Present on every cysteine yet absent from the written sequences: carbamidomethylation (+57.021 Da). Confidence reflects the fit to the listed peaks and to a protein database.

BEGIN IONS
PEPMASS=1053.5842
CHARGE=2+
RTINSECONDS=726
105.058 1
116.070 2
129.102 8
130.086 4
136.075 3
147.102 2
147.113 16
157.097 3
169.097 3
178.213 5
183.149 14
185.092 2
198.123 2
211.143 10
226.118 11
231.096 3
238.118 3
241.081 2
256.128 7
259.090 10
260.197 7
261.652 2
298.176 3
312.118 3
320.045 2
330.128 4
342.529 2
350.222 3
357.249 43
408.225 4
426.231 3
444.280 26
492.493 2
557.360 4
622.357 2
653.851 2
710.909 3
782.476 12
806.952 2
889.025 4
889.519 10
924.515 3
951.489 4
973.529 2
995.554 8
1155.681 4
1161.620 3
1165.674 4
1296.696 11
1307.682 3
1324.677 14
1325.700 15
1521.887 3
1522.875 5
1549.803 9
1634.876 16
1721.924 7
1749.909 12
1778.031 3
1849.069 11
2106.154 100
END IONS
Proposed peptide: EEAPASPLRPLYPQISPLK 99%
Chemical formula: C97H156N24O28
Calculated mass: 2105.1521 Da
Mass error: +0.8 ppm
Intensity explained: 68%
Bond coverage: 11 of 18
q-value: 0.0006
Neutral mass: 2105.154 Da
Assigned peaks:
- 129.10: y1-H2O
- 130.09: y1-NH3
- 136.08: immonium Y
- 147.11: y1
- 231.10: a2
- 238.12: internal-PAS-H2O
- 241.08: b2-H2O
- 256.13: internal-PAS
- 259.09: b2
- 260.20: y2
- 298.18: internal-SPL
- 312.12: b3-H2O
- 330.13: b3
- 357.25: y3
- 426.23: internal-PQIS
- 444.28: y4
- 557.36: y5
- 653.85: b12-H2O^2
- 782.48: y7
- 889.03: y16^2
- 951.49: b9
- 1155.68: y10
- 1161.62: b11
- 1296.70: a12
- 1307.68: b12-NH3
- 1324.68: b12
- 1521.89: y13
- 1549.80: b14
- 1721.92: a16
- 1749.91: b16
- 2106.15: parent

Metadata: The study provides deep proteomes of cell line models used in SARS-CoV-2 research (Calu-3, Caco-2, ACE2-transfected A549, Vero E6) and follows proteome changes upon SARS-CoV-2 infection of Vero E6 cells. It also builds spectral libraries for DIA and PRM assays of viral proteins. Experimental condition: material: cells. Enzyme used for proteolysis: trypsin. Data were collected on Orbitrap Fusion Lumos.